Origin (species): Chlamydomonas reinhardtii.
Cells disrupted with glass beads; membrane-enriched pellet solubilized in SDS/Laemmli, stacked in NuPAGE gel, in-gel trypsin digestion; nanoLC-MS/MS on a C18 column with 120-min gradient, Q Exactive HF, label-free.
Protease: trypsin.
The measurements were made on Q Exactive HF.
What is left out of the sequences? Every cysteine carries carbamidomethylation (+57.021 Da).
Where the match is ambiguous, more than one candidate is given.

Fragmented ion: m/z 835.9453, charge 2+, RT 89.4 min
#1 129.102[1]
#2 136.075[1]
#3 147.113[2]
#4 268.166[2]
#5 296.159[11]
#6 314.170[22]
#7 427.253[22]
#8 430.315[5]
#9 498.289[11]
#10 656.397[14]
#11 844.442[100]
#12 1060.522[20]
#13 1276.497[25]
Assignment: [Formyl]-VSVLAITDPGDSDIIK
Probability correct: 40%
Neutral mass: 1669.876 Da
Annotated peaks:
844.442: y8
314.170: b3
427.253: b4
1060.522: y10
296.159: b3-H2O
498.289: b5
147.113: y1
129.102: y1-H2O